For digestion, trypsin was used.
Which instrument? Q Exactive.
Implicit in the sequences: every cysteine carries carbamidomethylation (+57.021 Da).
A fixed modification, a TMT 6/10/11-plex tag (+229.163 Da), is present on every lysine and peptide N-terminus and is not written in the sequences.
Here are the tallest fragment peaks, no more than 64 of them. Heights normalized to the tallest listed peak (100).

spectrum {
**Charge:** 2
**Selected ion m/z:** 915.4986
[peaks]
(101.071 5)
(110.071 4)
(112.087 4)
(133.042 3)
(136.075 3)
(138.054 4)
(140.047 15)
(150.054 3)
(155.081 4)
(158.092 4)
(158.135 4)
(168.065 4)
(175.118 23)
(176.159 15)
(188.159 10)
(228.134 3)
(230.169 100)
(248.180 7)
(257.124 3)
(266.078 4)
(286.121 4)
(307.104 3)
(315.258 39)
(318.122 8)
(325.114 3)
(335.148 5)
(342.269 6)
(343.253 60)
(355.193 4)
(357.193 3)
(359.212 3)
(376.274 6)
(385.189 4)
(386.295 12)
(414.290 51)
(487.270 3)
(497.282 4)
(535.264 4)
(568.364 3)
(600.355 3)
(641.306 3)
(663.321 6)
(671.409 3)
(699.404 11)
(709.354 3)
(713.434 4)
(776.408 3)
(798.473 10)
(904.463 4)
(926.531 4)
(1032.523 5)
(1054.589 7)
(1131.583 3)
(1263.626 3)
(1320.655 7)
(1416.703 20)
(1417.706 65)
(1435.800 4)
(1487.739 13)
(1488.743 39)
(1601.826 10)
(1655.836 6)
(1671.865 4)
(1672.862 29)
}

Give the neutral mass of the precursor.
Subtract 1.00728 from the m/z and multiply the result by 2: 1828.983 Da.

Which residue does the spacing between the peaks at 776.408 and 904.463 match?
Observed 128.055, residue mass 128.059, matched to glutamine (Q).

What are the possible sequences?
IAPGMVQQIQTVCR - secure, 99%

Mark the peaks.
230.17 = intact tag | 343.25 = b1 | 414.29 = b2 | 315.26 = a1 | 175.12 = y1 | 1416.70 = y12 | 1487.74 = y13 | 386.30 = a2 | 699.40 = b5 | 798.47 = b6 | 318.12 = y2-NH3 | 1054.59 = b8 | 663.32 = y5 | 101.07 = Q immonium | 335.15 = y2 | 1032.52 = y8 | 926.53 = b7 | 904.46 = y7 | 286.12 = int PGM | 535.26 = y4 | 158.09 = y1-NH3 | 112.09 = R-NH3 immonium | 155.08 = int PG | 385.19 = int PGMV | 776.41 = y6 | 641.31 = int PGMVQQ | 133.04 = C(cam) immonium | 228.13 = int VQ | 257.12 = int QQ | 568.36 = b4 | 1131.58 = y9 | 671.41 = a5

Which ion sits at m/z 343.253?
The peak at m/z 343.253 is b1: the first residue (I), charge 1+.

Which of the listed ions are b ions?
b1, b2, b4, b5, b6, b7 and b8.